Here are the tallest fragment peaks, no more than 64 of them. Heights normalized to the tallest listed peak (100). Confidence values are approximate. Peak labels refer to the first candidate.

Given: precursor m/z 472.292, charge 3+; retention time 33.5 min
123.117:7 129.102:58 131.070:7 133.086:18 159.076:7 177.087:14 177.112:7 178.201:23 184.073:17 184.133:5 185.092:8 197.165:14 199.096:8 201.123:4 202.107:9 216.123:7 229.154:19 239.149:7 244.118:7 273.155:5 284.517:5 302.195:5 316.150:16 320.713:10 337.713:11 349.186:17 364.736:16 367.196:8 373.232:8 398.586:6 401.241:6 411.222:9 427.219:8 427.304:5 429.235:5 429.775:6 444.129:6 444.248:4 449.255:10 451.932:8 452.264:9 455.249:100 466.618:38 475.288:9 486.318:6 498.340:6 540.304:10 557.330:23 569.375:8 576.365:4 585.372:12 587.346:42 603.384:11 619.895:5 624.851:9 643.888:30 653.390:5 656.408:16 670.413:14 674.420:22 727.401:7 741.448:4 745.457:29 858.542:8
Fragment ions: y2 177.087; y5 475.288; y6 603.384; y6²⁺ 302.195; y7 674.420; y7²⁺ 337.713; y8 745.457; y8²⁺ 373.232; y9 858.542; y9²⁺ 429.775; y10²⁺ 486.318; y12²⁺ 587.346; y13²⁺ 643.888; b4 444.248; b5 557.330; b6 670.413; b7 741.448; b12²⁺ 619.895; y2-H2O 159.076; y6-H2O 585.372; y7-H2O 656.408; b4-NH3 427.219; b5-NH3 540.304; b6-NH3 653.390; prec-NH3³⁺ 466.618; int(IS) 201.123; int(ISD) 316.150; int(AKKV) 427.304; int(ISDL) 429.235
Rank 1: KISDLLAAKKVASA
Estimated probability: 99%
Modifications: none
Chemical formula: C63H115N17O19
Monoisotopic mass: 1413.8555 Da
Explained intensity: 45%
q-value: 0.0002
Species: Physcomitrium patens
Measured neutral mass: 1413.854 Da
Residues whose order the peaks leave open: S3-D4, K10-A12, S13-A14

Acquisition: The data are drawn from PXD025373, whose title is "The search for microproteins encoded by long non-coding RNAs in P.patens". Biological source: Physcomitrium patens. The sample: material: gametophore; extract: endogenous peptides. The samples were not digested with a protease. Measured on Q Exactive HF (HCD).